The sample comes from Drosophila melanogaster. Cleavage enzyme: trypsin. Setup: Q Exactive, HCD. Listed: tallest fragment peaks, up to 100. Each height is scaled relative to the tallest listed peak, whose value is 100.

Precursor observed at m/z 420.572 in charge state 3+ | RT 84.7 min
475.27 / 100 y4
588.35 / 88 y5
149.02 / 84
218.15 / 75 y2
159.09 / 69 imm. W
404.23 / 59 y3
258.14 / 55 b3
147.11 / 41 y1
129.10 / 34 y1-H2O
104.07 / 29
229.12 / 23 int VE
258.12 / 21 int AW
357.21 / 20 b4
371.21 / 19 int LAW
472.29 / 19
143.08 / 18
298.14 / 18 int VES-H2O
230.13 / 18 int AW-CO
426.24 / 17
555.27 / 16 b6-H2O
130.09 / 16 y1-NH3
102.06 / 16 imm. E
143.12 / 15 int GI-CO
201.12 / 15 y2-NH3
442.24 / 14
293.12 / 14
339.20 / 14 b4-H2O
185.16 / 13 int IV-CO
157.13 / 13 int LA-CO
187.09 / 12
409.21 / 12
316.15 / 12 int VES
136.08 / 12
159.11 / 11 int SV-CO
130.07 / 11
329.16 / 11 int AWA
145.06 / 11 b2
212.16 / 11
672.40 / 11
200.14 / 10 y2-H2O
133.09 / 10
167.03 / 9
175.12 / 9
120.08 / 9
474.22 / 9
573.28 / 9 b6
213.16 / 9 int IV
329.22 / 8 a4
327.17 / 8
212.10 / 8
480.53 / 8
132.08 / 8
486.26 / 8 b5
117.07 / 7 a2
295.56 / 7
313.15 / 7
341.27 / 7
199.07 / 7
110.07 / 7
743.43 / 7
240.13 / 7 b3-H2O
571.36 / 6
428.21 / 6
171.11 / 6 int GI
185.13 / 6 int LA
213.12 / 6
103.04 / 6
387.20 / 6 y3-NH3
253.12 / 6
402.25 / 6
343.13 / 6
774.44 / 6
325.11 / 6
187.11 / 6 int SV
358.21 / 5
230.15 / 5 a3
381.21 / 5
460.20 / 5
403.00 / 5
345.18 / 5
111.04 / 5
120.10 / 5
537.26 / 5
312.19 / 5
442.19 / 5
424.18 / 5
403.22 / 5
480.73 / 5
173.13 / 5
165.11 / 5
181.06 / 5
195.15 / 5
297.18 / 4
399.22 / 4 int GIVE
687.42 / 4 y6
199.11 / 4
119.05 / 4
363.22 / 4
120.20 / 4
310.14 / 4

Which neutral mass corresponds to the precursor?
M = (m/z − 1.00728) × 3 = 1258.694 Da.

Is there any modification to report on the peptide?
No, there is none to report.

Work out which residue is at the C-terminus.
K, that is, lysine.

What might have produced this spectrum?
1. SGIVESVLAWAK (99%)

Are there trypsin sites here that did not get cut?
No missed sites.